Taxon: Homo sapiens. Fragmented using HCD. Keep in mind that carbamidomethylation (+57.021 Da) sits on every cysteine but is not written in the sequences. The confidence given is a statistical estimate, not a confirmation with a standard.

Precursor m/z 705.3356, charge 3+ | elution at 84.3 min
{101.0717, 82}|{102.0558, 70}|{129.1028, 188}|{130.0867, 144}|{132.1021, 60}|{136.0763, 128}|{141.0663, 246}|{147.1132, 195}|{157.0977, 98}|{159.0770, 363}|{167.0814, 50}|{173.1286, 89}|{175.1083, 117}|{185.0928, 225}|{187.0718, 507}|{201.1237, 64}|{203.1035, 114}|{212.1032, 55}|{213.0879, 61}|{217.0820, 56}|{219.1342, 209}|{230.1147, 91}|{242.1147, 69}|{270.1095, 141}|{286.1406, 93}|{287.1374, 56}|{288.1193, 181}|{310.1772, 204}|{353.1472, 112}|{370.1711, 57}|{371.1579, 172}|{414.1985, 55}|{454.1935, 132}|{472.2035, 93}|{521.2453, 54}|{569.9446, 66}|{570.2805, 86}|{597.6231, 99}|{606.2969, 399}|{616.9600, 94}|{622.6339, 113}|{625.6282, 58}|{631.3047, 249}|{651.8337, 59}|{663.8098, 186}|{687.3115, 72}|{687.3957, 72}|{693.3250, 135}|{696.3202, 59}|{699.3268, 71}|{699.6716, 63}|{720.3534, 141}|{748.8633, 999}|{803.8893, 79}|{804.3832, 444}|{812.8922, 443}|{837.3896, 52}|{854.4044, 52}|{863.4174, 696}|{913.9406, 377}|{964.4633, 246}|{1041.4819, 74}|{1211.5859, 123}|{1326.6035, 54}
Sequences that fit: {"GETTTQGLDGLSERCAQYK": "secure"}
Chemical formula: C86H140N26O34S
Monoisotopic mass: 2112.9746 Da
Intensity explained: 77%
Precursor neutral mass: 2112.985 Da
Matched peaks: 101.0717: immonium Q | 102.0558: immonium E | 129.1028: y1-H2O | 130.0867: y1-NH3 | 136.0763: immonium Y | 147.1132: y1 | 159.0770: a2 | 173.1286: int. LS-CO | 175.1083: int. TT-CO | 185.0928: int. TT-H2O | 187.0718: b2 | 201.1237: int. LS | 203.1035: int. TT | 212.1032: int. TQ-H2O | 217.0820: int. SE | 230.1147: int. TQ | 270.1095: b3-H2O | 286.1406: int. GLD | 287.1374: int. TQG | 288.1193: b3 | 310.1772: y2 | 371.1579: b4-H2O | 414.1985: int. QGLD | 472.2035: b5-H2O | 521.2453: y8^2 | 606.2969: y10^2 | 663.8098: y11^2 | 699.3268: parent-H2O^3 | 720.3534: y12^2 | 748.8633: y13^2 | 803.8893: y14-H2O^2 | 804.3832: y14-NH3^2 | 812.8922: y14^2 | 854.4044: y15-H2O^2 | 863.4174: y15^2 | 913.9406: y16^2 | 964.4633: y17^2 | 1041.4819: y8 | 1211.5859: y10 | 1326.6035: y11